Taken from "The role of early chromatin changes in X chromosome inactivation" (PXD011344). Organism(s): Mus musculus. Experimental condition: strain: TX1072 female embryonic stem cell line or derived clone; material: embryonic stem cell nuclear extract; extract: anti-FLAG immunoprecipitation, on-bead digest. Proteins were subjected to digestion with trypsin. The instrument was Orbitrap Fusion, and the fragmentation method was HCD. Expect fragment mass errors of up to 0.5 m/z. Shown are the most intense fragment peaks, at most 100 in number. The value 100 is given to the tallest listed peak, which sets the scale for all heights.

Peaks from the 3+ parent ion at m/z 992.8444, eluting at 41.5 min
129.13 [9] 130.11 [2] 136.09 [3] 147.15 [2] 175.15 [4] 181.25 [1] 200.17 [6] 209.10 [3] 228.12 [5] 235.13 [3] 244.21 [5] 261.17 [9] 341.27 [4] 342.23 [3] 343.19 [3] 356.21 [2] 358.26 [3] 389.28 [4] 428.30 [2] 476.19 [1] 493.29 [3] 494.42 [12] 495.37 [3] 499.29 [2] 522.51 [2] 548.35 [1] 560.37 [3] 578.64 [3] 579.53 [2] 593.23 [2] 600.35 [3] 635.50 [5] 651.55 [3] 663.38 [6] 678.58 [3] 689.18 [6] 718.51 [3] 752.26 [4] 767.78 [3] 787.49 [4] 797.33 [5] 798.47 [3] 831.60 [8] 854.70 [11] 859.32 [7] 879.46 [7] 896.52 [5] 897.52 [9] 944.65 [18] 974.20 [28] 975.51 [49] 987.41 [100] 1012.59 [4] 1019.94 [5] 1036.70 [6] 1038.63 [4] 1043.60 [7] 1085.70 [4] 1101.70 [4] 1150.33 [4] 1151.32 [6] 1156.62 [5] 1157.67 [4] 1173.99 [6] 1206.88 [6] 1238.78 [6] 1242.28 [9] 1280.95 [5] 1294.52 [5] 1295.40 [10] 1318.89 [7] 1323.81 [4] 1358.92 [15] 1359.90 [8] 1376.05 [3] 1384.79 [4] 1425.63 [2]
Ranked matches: {"NLLSHLQTGRDLEDDIITSHSHPHIK": "99%"}
Modified residues: none; Chemical formula: C128H206N40O42; Calculated mass: 2975.5213 Da; Mass error: -3.3 ppm; Cleavages seen: 13 of 25; Protein: Midasin (Mdn1, A2ANY6); Protein positions: 3261-3286; Organism: Mus musculus; Observed mass: 2975.511 Da; Order taken from the database: N1-L2, Q7-D14, T18-H20, S21-H22, P23-H24
Peak labels:
mz,ion
129.13,y1-H2O
147.15,y1
200.17,a2
228.12,b2
341.27,b3
428.30,b4
494.42,y4
495.37,y4 M+1
678.58,b6
718.51,y6
854.70,b15++
1043.60,y9
1150.33,y20++
1156.62,y10
1157.67,y10 M+1
1206.88,y21++
1242.28,b22++
1318.89,y23++
1358.92,b24++
1384.79,y12